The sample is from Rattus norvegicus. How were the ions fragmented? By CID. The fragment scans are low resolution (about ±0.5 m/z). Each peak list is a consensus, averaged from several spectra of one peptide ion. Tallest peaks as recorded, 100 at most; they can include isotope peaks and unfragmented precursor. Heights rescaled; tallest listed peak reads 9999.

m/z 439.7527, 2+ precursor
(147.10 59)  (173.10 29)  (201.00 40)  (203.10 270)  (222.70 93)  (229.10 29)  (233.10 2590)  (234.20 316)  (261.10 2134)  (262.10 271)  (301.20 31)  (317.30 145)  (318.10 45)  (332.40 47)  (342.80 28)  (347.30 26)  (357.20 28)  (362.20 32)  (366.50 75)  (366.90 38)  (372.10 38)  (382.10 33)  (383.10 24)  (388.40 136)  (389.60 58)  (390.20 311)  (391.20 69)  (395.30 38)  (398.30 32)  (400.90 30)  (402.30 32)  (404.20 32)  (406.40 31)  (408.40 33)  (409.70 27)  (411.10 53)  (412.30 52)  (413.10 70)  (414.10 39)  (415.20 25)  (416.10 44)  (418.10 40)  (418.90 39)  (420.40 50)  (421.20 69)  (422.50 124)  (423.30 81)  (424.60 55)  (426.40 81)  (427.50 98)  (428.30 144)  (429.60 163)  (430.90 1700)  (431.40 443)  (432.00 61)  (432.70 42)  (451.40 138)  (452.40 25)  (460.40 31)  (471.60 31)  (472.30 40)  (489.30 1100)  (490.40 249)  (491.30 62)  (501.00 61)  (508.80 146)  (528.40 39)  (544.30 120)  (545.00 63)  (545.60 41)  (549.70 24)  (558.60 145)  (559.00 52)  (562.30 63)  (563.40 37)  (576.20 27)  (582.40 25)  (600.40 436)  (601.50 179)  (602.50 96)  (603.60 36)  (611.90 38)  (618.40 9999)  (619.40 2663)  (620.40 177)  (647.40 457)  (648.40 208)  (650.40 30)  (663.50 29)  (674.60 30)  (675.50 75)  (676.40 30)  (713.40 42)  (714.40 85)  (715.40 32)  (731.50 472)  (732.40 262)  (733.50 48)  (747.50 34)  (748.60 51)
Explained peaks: 489.30 is y5; 618.40 is y6; 731.50 is y7; 261.10 is b2; 390.20 is b3; 732.40 is b7; 600.40 is y6-H2O; 233.10 is a2; 430.90 is prec-H2O^2; 391.20 is b3 iso1; 490.40 is y5 iso1; 601.50 is y6-H2O iso1; 733.50 is b7 iso1
ID: FLETAGIK (confident, 99%)
Matched intensity: 68% | Cleavages seen: 4 of 7